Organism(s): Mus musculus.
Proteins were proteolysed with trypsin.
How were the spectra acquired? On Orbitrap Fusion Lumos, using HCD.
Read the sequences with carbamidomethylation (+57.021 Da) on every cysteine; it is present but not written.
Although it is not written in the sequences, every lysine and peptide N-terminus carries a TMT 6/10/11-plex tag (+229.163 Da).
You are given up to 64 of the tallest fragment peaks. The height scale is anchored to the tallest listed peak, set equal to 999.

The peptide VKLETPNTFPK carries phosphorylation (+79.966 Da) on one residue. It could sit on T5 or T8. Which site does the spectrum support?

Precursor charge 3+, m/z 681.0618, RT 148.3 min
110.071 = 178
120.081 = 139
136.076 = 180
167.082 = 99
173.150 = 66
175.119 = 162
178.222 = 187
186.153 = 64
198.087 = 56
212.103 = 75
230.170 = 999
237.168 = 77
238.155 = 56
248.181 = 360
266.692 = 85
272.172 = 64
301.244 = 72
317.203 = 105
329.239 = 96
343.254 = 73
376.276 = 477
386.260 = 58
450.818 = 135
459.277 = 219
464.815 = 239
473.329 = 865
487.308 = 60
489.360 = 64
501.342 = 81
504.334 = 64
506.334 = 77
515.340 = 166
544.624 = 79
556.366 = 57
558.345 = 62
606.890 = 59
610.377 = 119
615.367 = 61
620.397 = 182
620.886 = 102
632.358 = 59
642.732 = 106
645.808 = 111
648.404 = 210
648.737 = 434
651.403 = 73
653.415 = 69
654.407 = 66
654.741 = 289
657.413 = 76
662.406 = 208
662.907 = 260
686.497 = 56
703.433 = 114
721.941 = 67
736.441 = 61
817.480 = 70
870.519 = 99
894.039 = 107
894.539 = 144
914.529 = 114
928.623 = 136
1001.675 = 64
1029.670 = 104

site: T8 | peptide: VKLETPNT[Phospho]FPK. The signal assigned to b5^2 at 515.340, b7^2 at 620.886 and b5 at 1029.670 is compatible with T8 and not with T5.

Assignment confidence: firm, 99%
Annotated peaks: 120.081 [imm. F]; 230.170 [whole tag]; 237.168 [y2^2]; 301.244 [a1]; 329.239 [b1]; 376.276 [y1]; 464.815 [b4^2]; 473.329 [y2]; 506.334 [b5-H2O^2]; 515.340 [b5^2]; 620.397 [y3]; 620.886 [b7^2]; 648.404 [prec-H3PO4^3]; 648.737 [prec-H3PO4^3 13C]; 662.406 [b8-H3PO4^2]; 662.907 [b8-H3PO4^2 13C]; 686.497 [b2]; 703.433 [y4-H3PO4]; 817.480 [y5-H3PO4]; 914.529 [y6-H3PO4]; 928.623 [b4]; 1001.675 [a5]; 1029.670 [b5]